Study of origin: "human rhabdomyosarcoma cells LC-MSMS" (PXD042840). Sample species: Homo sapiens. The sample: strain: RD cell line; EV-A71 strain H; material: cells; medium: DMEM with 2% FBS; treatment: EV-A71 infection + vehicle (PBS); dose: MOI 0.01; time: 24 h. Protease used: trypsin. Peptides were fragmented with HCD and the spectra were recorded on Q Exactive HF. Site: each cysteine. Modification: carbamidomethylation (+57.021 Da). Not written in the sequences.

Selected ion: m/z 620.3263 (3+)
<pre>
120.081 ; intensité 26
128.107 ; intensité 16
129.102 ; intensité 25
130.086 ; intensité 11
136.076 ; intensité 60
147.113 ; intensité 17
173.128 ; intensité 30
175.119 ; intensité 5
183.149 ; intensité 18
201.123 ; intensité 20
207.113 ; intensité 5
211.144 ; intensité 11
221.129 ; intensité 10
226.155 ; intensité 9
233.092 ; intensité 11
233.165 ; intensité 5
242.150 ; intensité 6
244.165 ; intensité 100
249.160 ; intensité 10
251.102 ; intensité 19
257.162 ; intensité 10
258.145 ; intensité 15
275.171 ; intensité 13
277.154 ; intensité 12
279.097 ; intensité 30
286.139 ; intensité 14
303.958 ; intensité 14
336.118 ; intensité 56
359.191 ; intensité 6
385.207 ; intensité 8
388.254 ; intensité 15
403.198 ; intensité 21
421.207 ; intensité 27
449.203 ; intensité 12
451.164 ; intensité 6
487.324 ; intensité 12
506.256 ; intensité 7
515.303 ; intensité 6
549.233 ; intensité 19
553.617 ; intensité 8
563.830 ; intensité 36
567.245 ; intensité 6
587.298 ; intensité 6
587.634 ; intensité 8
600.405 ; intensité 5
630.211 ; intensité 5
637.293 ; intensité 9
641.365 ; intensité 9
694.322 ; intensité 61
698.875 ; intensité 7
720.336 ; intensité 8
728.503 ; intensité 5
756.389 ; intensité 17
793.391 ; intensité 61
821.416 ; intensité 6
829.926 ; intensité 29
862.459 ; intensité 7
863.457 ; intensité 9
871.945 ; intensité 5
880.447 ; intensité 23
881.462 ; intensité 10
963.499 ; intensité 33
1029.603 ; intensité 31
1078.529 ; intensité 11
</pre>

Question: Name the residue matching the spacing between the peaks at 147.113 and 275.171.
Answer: gap=128.058; residue=glutamine (Q); residue mass=128.059

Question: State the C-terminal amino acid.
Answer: Lysine, K.

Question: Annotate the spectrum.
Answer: y1 at 147.113 | y2 at 275.171 | y3 at 388.254 | y4 at 487.324 | y4++ at 244.165 | y5 at 600.405 | y6 at 728.503 | y11++ at 641.365 | y12++ at 698.875 | y13++ at 756.389 | y14++ at 829.926 | y14+++ at 553.617 | y15++ at 880.447 | y15+++ at 587.298 | b2 at 201.123 | y1-H2O at 129.102 | y1-NH3 at 130.086 | y2-H2O at 257.162 | y2-NH3 at 258.145 | y10-H2O++ at 563.830 | y14-NH3++ at 821.416 | a2 at 173.128 | imm F at 120.081 | y15+++ iso1 at 587.634

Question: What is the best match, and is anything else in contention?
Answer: VTFDDHDSVDKIVIQK
Match confidence: almost certain, 99%